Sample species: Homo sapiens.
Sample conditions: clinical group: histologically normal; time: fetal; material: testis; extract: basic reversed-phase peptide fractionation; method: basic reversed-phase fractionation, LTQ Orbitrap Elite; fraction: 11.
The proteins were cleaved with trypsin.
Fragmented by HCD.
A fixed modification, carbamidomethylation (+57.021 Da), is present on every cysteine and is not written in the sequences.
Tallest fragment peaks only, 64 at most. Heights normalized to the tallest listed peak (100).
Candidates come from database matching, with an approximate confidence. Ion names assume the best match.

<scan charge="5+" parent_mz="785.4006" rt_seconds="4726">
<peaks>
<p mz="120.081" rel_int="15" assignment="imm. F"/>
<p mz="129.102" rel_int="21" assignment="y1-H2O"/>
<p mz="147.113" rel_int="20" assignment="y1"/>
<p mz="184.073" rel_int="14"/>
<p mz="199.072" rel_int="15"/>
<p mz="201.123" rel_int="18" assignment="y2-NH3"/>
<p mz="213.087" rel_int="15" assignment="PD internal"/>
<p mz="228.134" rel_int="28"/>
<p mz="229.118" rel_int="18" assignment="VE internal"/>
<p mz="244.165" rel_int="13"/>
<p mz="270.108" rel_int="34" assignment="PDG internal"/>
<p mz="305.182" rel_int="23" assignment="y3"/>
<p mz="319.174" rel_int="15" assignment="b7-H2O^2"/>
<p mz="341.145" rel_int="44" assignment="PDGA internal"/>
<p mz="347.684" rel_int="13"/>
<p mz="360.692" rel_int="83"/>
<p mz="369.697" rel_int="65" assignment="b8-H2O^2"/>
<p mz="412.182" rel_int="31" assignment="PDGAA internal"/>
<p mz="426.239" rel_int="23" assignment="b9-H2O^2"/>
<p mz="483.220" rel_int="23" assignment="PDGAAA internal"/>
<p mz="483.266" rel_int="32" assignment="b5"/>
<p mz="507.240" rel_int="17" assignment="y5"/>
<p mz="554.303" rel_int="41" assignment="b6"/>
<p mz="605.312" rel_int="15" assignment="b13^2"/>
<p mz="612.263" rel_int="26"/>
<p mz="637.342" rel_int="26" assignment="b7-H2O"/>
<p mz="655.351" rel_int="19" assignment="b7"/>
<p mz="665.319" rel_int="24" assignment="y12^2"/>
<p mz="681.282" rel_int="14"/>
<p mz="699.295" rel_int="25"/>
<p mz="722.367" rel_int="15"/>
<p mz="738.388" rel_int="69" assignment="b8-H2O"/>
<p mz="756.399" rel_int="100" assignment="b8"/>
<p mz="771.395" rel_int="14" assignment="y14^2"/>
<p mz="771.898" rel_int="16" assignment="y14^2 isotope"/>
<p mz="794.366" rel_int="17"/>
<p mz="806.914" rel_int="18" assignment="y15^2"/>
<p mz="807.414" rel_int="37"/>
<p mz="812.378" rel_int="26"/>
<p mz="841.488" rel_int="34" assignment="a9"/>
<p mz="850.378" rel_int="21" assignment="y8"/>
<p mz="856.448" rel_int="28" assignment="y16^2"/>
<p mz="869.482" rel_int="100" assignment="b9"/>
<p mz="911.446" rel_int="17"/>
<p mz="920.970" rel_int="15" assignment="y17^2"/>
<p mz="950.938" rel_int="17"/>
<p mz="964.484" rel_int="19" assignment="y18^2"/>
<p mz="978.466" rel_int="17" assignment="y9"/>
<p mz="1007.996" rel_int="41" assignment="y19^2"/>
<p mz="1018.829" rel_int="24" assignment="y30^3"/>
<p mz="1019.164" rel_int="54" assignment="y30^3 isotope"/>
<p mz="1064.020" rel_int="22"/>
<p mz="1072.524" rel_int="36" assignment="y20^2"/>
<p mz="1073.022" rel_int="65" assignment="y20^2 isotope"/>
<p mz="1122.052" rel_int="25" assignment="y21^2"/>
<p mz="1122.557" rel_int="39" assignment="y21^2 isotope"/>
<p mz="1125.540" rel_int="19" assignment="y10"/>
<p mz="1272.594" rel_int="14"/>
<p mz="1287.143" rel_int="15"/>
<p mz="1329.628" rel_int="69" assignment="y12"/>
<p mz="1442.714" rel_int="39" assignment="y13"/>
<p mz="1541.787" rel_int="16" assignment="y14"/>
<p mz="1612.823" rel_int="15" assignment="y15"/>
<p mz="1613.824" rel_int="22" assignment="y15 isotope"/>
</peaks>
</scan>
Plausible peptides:
* RTGPAATTLPDGAAAESLVESSEVAVIGFFKDVESDSAK (99%)
Modified residues: none; Formula: C170H272N44O62; Intensity explained: 78%; Source protein: Protein disulfide-isomerase (P4HB, P07237); Neutral mass: 3921.967 Da; Order taken from the database: R1-A5, P10-A13, A14-L18, G28-F29, D32-E34, S35-D36, S37-A38